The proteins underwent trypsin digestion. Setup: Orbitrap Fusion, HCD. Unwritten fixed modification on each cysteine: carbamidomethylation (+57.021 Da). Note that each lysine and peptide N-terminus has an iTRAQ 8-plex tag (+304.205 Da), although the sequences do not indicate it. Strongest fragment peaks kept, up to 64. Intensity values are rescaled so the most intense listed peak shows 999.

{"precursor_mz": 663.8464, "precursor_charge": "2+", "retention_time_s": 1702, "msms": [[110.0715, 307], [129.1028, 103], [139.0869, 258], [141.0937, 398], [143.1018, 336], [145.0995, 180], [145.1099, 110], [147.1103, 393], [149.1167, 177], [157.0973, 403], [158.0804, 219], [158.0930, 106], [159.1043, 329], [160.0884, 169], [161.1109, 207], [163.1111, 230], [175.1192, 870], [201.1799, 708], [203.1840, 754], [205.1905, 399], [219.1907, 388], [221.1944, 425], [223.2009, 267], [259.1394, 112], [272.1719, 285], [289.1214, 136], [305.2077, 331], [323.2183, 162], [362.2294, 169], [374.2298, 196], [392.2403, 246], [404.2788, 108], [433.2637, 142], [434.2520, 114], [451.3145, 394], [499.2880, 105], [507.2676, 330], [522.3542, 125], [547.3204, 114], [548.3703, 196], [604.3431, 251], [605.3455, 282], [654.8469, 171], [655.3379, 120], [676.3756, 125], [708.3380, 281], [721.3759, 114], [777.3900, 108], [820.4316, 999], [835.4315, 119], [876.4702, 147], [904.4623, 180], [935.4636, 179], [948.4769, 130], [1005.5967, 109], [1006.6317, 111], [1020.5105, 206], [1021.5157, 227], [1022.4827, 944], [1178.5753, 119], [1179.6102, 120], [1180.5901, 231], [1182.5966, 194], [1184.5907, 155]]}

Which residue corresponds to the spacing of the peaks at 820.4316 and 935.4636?
The distance between the peaks is 115.0320, which fits the residue mass of aspartate (D), 115.0269.

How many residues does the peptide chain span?
Its length is 10 residues.

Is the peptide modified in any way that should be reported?
No, none.

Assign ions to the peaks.
y8 820.4316, y1 175.1192, b2 507.2676, b5 708.3380, b1 392.2403, b7 904.4623, y9 935.4636, p-H2O++ 654.8469, a7 876.4702, y6 676.3756, p-NH3++ 655.3379, y2-NH3 259.1394, y1-NH3 158.0930

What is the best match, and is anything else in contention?
1. SDGSGPVFTR: firm, 99%